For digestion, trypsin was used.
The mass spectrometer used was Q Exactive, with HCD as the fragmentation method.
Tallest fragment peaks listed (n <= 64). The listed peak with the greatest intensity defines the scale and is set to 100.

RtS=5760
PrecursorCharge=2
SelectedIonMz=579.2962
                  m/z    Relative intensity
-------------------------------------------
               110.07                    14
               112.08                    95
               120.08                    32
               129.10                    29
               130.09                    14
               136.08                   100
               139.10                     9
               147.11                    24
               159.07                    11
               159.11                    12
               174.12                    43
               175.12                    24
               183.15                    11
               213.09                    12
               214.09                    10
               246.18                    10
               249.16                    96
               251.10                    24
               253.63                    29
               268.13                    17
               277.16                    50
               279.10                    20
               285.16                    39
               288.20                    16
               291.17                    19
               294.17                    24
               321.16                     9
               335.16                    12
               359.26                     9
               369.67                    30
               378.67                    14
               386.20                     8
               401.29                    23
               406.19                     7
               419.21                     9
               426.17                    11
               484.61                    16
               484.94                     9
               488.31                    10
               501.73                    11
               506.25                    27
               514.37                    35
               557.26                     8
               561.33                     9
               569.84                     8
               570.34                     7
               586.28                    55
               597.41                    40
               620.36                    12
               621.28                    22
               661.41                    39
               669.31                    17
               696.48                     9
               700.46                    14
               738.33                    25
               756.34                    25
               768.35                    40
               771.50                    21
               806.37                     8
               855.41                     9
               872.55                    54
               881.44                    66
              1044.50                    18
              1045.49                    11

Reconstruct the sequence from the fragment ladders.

Since the precursor at m/z 579.2962 has charge 2+, its neutral mass is 1156.578 Da.

y fragments, read from the C-terminus, starting with one water and one proton (19.018):
y1 147.11: +128.09 = K
y3 291.17: +144.06 = possibly G + S
y4 406.19: +115.02 = D
y6 621.28: +215.09 = possibly N + T, or Q + S
y7 768.35: +147.07 = F
y8 881.44: +113.09 = L/I
y9 1044.50: +163.06 = Y
What remains between the final y ion and the whole peptide (MH+)? 113.09 = L/I

What the steps support is LYLF<215.09>D<144.06>K; they leave the rest open. Any L could be I.

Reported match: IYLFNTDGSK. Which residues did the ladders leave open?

NT weighs 215.091, for the gap of 215.09.
GS weighs 144.053, for the gap of 144.06.
Total: 1156.576 Da calculated, 1156.578 Da from the precursor.

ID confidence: 99%
Assigned peaks: [(147.11, "y(1)"), (291.17, "y(3)"), (406.19, "y(4)"), (621.28, "y(6)"), (768.35, "y(7)"), (881.44, "y(8)"), (1044.50, "y(9)"), (277.16, "b(2)"), (129.10, "y(1)-H2O"), (130.09, "y(1)-NH3"), (249.16, "a(2)"), (120.08, "immonium F"), (136.08, "immonium Y")]